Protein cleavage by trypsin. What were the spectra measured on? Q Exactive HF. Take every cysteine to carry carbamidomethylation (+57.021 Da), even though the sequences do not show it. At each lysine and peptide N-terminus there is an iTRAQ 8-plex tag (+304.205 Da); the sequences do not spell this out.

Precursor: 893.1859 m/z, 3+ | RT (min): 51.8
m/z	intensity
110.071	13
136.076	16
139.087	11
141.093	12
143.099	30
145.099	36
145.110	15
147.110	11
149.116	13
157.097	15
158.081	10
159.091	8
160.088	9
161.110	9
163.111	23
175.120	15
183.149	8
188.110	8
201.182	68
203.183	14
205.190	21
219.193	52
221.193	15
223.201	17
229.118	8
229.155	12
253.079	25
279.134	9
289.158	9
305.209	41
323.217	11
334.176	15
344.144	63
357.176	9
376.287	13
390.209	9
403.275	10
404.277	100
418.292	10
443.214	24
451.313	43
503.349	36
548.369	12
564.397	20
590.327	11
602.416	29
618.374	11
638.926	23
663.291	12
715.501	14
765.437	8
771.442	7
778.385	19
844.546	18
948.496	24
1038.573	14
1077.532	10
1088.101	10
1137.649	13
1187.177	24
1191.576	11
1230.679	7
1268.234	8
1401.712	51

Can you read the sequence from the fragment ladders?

Charge 3+ and m/z 893.1859 put the neutral mass of the precursor at 2676.536 Da.

y series, read from the C-terminus, beginning at water plus a proton (19.018):
y1 175.120: +156.102 = R
y 289.158: +114.038 = perhaps N, or G + G
y 390.209: +101.051 = T
y 590.327: +200.118 = perhaps L/I + S, or T + V (order unknown)
y 778.385: +188.058 = perhaps G + M (order unknown)
y 948.496: +170.111 = perhaps A + V, or G + L/I (order unknown)
y 1077.532: +129.036 = E
y 1191.576: +114.044 = N
y 1401.712: +210.136 = perhaps L/I + P (order unknown)
Between the last y ion and the whole peptide (MH+): 1275.83 = a gap of unknown composition

b-ion series, N-terminus onward, starting at 1.007 (a proton):
b1 404.277: +403.270 = V with the terminal +304.21
b2 503.349: +99.072 = V
b3 602.416: +99.067 = V
b4 715.501: +113.085 = L/I
b5 844.546: +129.045 = E

Between the cleavages of b 844.546 and y 1401.712, by the precursor mass: 432.29 = K(+304.21)

Reading, N- to C-terminus: VVVLEK(210.136 Da)NE(170.111 Da)(188.058 Da)(200.118 Da)T(114.038 Da)R (unresolved stretches are given as masses). I and L are not distinguished.

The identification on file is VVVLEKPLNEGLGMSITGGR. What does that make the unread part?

- PL: calculated 210.137, observed 210.136
- GL: calculated 170.106, observed 170.111
- GM: calculated 188.062, observed 188.058
- SI: calculated 200.116, observed 200.118
- GG: calculated 114.043, observed 114.038
Peptide mass: 2676.546 Da (calculated).

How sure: very high, 99%
Peak identities: 175.120 = y1; 289.158 = y3; 357.176 = internal-LNE; 376.287 = a1; 390.209 = y4; 404.277 = b1; 503.349 = b2; 590.327 = y6; 602.416 = b3; 638.926 = b6++; 715.501 = b4; 778.385 = y8; 844.546 = b5; 948.496 = y10; 1038.573 = y17++; 1077.532 = y11; 1088.101 = y18++; 1137.649 = y19++; 1191.576 = y12; 1401.712 = y14